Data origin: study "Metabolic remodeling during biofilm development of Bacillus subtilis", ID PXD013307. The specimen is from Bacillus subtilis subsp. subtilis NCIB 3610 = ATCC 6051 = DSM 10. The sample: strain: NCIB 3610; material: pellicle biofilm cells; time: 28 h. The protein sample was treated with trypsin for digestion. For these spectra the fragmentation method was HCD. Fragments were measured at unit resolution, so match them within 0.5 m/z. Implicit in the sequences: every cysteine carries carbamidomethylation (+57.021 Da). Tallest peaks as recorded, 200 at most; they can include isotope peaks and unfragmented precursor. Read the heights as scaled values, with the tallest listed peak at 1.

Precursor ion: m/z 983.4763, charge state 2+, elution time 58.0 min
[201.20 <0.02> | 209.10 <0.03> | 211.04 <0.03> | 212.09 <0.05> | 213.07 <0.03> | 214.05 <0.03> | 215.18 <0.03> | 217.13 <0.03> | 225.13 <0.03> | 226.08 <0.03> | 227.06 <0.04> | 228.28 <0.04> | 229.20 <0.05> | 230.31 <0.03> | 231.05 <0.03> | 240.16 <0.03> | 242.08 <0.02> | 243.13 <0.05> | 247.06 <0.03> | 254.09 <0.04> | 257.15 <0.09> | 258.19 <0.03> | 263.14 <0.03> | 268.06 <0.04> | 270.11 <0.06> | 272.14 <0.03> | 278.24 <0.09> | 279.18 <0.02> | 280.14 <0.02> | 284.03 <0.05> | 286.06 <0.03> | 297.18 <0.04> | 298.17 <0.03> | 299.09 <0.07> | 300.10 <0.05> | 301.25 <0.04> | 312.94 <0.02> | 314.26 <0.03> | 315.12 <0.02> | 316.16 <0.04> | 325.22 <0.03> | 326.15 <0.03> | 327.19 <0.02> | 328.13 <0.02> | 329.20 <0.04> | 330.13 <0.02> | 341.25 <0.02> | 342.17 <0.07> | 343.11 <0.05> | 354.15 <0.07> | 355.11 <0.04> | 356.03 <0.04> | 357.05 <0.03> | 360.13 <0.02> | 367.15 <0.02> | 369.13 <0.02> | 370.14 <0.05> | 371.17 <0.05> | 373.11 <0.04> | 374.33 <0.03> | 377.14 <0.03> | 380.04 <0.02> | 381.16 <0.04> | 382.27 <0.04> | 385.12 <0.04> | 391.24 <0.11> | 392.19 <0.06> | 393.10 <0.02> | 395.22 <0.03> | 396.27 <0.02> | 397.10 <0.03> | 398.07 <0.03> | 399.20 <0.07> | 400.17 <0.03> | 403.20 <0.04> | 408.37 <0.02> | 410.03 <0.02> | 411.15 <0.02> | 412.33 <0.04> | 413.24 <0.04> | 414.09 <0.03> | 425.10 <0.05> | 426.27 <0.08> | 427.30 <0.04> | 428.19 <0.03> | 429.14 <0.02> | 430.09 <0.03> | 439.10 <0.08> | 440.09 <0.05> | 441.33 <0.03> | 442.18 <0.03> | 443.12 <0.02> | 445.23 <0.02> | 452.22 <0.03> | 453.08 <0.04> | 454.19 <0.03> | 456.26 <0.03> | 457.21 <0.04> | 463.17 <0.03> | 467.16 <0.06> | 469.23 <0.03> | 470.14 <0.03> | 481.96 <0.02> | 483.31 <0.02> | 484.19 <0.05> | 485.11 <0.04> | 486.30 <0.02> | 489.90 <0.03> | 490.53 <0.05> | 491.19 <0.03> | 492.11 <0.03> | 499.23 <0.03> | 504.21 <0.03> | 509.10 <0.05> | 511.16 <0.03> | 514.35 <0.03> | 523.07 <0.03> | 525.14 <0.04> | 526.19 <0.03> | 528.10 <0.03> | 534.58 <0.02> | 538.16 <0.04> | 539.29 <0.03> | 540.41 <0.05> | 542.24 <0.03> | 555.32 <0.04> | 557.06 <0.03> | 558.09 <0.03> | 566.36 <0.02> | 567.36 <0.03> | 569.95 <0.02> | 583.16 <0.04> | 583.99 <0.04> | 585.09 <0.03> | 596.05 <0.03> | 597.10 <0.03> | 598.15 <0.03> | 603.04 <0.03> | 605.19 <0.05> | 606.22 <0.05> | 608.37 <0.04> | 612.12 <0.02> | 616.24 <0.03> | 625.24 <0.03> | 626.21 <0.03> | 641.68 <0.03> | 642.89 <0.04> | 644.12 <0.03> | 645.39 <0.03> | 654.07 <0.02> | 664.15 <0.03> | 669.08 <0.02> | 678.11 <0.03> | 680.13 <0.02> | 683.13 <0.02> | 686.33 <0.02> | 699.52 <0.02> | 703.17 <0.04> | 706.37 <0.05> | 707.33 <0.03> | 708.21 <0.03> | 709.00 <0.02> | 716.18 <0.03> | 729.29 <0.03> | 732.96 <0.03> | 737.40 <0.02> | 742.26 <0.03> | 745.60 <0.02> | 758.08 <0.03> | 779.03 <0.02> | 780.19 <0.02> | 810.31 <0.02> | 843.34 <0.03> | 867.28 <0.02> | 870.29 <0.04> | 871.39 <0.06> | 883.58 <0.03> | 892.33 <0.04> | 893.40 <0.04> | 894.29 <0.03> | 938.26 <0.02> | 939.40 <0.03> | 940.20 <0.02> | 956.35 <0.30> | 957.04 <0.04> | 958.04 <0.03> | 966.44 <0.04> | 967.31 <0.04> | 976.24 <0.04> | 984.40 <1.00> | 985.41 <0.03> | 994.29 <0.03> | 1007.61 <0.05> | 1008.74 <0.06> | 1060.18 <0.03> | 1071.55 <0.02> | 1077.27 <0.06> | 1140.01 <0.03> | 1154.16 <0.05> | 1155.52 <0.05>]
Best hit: IAGGANVDDFNWTDVLMK
Reliability: fairly high, 90%
Modified residues: none
Intensity explained: 9%
Bonds covered: 9 of 17
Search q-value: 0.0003
From protein: Intracellular exo-alpha-L-arabinofuranosidase 2 (abf2, P94552)
Residues: 207-224
Protein's organism: Bacillus subtilis
Measured neutral mass: 1964.938 Da
Residues the ladder does not order: I1-G3, V7-N11, D14-V15, M17-K18
What each peak is:
y2	278.24
y3	391.24
y5	605.19
y6	706.37
y7	892.33
b3	242.08
b4	299.09
b5	370.14
b6	484.19
b6-NH3	467.16
a5	342.17
a7	555.32
y6 isotope	707.33